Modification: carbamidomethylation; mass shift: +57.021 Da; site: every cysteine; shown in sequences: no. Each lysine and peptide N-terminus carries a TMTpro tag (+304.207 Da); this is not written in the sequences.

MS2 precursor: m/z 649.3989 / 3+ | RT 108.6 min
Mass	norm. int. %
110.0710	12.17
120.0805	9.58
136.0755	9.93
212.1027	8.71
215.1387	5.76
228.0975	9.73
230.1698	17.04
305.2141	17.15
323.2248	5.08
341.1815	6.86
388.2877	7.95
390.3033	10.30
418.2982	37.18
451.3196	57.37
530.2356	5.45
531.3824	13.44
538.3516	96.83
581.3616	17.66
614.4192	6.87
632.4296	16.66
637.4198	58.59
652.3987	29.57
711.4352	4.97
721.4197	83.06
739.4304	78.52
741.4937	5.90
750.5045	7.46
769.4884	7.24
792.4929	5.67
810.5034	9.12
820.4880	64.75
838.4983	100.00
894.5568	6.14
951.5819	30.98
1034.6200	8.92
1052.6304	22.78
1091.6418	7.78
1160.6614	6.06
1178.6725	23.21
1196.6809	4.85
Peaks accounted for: {"136.0755": "imm. Y", "215.1387": "LT internal", "305.2141": "tag ion", "390.3033": "a1", "418.2982": "b1", "451.3196": "y1", "538.3516": "y2", "581.3616": "b2", "637.4198": "y3", "652.3987": "b3", "711.4352": "a4", "721.4197": "b4-H2O", "739.4304": "b4", "750.5045": "y4", "810.5034": "a5", "820.4880": "b5-H2O", "838.4983": "b5", "894.5568": "y6", "951.5819": "b6", "1034.6200": "b7-H2O", "1052.6304": "b7", "1091.6418": "b8-H2O", "1178.6725": "b9-H2O", "1196.6809": "b9"}
Rank 1: LYASVLTGSLVSK
Confidence in the match: very strong
Modified residues: only the fixed ones
Elemental formula: C77[13C]14H154N16[15N]4O25
Calculated monoisotopic mass: 1945.1745 Da
Mass error: +0.2 ppm
Intensity explained: 85%
Cleavages seen: 11 of 12
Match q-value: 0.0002
Protein match: Dolichyl pyrophosphate Glc1Man9GlcNAc2 alpha-1,3-glucosyltransferase (Alg8, Q6P8H8)
Location: 510-522
Organism: Mus musculus
Precursor neutral mass: 1945.175 Da
Residues the ladder does not order: G8-S9

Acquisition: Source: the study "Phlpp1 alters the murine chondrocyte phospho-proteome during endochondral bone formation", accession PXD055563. The specimen is from Mus musculus. The peptides result from digestion with trypsin. Measured on Orbitrap Fusion Lumos.